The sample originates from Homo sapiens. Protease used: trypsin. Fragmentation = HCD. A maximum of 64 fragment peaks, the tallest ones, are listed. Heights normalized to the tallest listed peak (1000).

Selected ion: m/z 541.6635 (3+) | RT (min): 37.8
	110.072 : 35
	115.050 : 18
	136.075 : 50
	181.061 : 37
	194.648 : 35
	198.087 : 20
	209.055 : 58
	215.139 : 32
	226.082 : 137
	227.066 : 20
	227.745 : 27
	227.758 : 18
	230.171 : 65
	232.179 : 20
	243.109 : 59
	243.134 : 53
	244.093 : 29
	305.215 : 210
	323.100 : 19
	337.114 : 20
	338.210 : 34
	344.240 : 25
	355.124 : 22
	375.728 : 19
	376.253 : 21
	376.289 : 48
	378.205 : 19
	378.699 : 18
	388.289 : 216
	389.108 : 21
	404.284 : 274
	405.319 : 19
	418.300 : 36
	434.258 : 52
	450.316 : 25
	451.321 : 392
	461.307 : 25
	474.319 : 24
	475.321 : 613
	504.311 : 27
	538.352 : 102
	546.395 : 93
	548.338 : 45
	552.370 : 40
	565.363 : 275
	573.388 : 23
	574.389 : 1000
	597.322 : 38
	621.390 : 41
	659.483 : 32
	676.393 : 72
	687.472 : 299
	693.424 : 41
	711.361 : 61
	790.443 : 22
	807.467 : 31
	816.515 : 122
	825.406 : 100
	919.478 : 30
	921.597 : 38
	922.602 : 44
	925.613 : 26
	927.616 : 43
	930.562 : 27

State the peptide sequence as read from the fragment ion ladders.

The neutral mass is 1621.969 Da for the 3+ precursor at m/z 541.6635.

The y series is read from the C-terminus and starts from water plus a proton (19.018):
y1 451.321: +432.303 = K(+304.21)
y2 565.363: +114.042 = N
y3 693.424: +128.061 = Q
y4 807.467: +114.043 = N
The last y ion falls 815.51 short of MH+, which corresponds to a stretch of undetermined residues

Beginning at a proton (1.007), read the b ions from the N-terminus:
b1 404.284: +403.277 = V with the terminal +304.21
b2 475.321: +71.037 = A
b3 574.389: +99.068 = V
b4 687.472: +113.083 = L/I
b5 816.515: +129.043 = E
b6 930.562: +114.047 = N
The whole peptide (MH+ - H2O) lies 674.40 above the last b ion, matching a stretch of undetermined residues

matched_peptide = [TMTpro]-VAVLENQNK[TMTpro]; calculated_mass = 1621.965 Da. The ladders do not distinguish L from I.

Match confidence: confident
Ions assigned: 215.139 -> int. LE-CO; 226.082 -> int. EN-H2O; 243.109 -> int. NQ; 243.134 -> int. LE; 244.093 -> int. EN; 305.215 -> cleaved tag; 376.289 -> a1; 404.284 -> b1; 451.321 -> y1; 475.321 -> b2; 546.395 -> a3; 548.338 -> y2-NH3; 565.363 -> y2; 574.389 -> b3; 659.483 -> a4; 676.393 -> y3-NH3; 687.472 -> b4; 693.424 -> y3; 790.443 -> y4-NH3; 807.467 -> y4; 816.515 -> b5; 919.478 -> y5-NH3; 930.562 -> b6